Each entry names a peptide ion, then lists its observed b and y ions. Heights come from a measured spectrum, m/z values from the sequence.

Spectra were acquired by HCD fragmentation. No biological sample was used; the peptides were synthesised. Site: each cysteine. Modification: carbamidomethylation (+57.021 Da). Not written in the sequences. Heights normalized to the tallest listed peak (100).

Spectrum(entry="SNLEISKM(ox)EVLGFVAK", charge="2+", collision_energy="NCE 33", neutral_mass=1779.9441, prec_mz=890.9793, ions=[(147.113, 48, "y1"), (202.082, 100, "b2"), (218.150, 61, "y2"), (315.166, 74, "b3"), (317.218, 32, "y3"), (444.209, 72, "b4"), (464.287, 13, "y4"), (521.308, 37, "y5"), (524.753, 10, "b9++"), (557.293, 18, "b5"), (574.287, 9, "b10++"), (634.392, 28, "y6"), (659.340, 12, "b12++"), (669.378, 10, "y12++"), (733.461, 9, "y7"), (862.503, 11, "y8"), (1009.539, 16, "y9"), (1137.634, 11, "y10"), (1224.666, 31, "y11"), (1317.672, 12, "b12"), (1337.750, 14, "y12"), (1466.792, 9, "y13")])

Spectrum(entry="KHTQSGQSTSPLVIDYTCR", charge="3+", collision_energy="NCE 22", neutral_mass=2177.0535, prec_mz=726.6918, ions=[(521.749, 30, "b10++"), (568.792, 80, "y9++"), (599.261, 20, "y4"), (612.308, 20, "y10++"), (626.818, 50, "b12++"), (676.352, 100, "b13++"), (714.288, 40, "y5"), (732.894, 40, "b14++"), (790.407, 20, "b15++"), (827.372, 70, "y6"), (926.440, 30, "y7"), (1042.491, 30, "b10"), (1136.577, 30, "y9")])

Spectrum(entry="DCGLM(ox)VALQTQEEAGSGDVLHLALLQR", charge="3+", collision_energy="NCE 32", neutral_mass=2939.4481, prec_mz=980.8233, ions=[(175.119, 62, "y1"), (276.065, 35, "b2"), (303.178, 25, "y2"), (333.086, 100, "b3"), (416.262, 48, "y3"), (425.767, 13, "y7++"), (446.170, 52, "b4"), (529.346, 35, "y4"), (531.843, 5, "y9++"), (593.206, 55, "b5"), (600.383, 75, "y5"), (661.383, 5, "y12++"), (692.274, 32, "b6"), (713.467, 62, "y6"), (725.412, 17, "y14++"), (763.311, 23, "b7"), (789.934, 13, "y15++"), (850.526, 67, "y7"), (854.455, 18, "y16++"), (876.395, 15, "b8"), (918.484, 10, "y17++"), (963.610, 38, "y8"), (969.008, 40, "y18++"), (1033.037, 28, "y19++"), (1062.678, 28, "y9"), (1174.632, 17, "y22++"), (1177.705, 8, "y10"), (1234.727, 22, "y11"), (1248.150, 17, "y23++"), (1321.759, 18, "y12"), (1449.817, 33, "y14"), (1578.860, 20, "y15"), (1707.902, 15, "y16"), (1937.009, 10, "y18")])

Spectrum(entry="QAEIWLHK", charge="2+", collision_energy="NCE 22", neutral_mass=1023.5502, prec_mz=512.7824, ions=[(147.113, 45, "y1"), (200.103, 56, "b2"), (284.172, 48, "y2"), (329.146, 25, "b3"), (348.713, 15, "y5++"), (397.256, 35, "y3"), (413.235, 13, "y6++"), (439.730, 18, "b7++"), (442.230, 11, "b4"), (448.753, 15, "y7++"), (583.335, 100, "y4"), (628.309, 4, "b5"), (696.419, 37, "y5"), (741.393, 5, "b6"), (825.462, 62, "y6"), (878.452, 16, "b7"), (896.499, 17, "y7")])

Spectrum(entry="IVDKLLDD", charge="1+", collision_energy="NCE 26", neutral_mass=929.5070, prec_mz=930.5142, ions=[(213.160, 5, "b2"), (328.187, 9, "b3"), (456.282, 43, "b4"), (569.366, 100, "b5"), (603.335, 14, "y5"), (682.450, 79, "b6"), (718.362, 25, "y6"), (797.477, 54, "b7"), (817.430, 3, "y7")])

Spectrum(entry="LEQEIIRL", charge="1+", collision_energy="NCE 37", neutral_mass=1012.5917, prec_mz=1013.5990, ions=[(243.134, 20, "b2"), (288.203, 9, "y2"), (371.193, 46, "b3"), (401.287, 11, "y3"), (500.235, 48, "b4"), (514.371, 11, "y4"), (613.319, 10, "b5"), (643.414, 2, "y5"), (726.403, 1, "b6"), (771.472, 14, "y6"), (882.504, 6, "b7"), (900.515, 100, "y7")])

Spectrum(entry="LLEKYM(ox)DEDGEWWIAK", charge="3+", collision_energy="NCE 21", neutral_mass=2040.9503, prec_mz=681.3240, ions=[(147.113, 4, "y1"), (218.150, 10, "y2"), (227.175, 26, "b2"), (331.234, 5, "y3"), (352.200, 3, "y5++"), (356.218, 2, "b3"), (455.223, 2, "b7++"), (502.745, 3, "y8++"), (517.313, 6, "y4"), (519.744, 11, "b8++"), (577.258, 10, "b9++"), (605.768, 3, "b10++"), (670.290, 9, "b11++"), (703.393, 13, "y5"), (763.329, 3, "b12++"), (779.830, 1, "y12++"), (794.412, 3, "b6"), (832.435, 4, "y6"), (843.877, 8, "y13++"), (856.369, 4, "b13++"), (889.457, 13, "y7"), (908.398, 100, "y14++"), (912.911, 4, "b14++"), (948.430, 2, "b15++"), (964.940, 29, "y15++"), (1004.484, 16, "y8"), (1038.481, 3, "b8"), (1133.526, 1, "y9"), (1339.572, 1, "b11")])

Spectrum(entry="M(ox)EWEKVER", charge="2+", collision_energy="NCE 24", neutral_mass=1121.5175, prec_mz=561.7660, ions=[(175.119, 41, "y1"), (277.085, 50, "b2"), (304.162, 18, "y2"), (403.230, 31, "y3"), (423.727, 54, "y6++"), (463.165, 36, "b3"), (488.248, 6, "y7++"), (531.325, 50, "y4"), (592.207, 27, "b4"), (660.367, 49, "y5"), (720.302, 3, "b5"), (819.371, 8, "b6"), (846.447, 100, "y6"), (948.413, 25, "b7"), (975.489, 14, "y7")])

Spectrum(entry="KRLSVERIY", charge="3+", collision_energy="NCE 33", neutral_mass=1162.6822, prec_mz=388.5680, ions=[(182.081, 17, "y1"), (243.163, 1, "b4++"), (285.203, 3, "b2"), (295.165, 5, "y2"), (357.219, 3, "b6++"), (435.269, 9, "b7++"), (451.266, 33, "y3"), (485.319, 4, "b4"), (518.301, 30, "y8++"), (580.309, 100, "y4"), (584.388, 1, "b5"), (679.377, 22, "y5"), (713.430, 5, "b6"), (766.409, 11, "y6"), (879.493, 3, "y7")])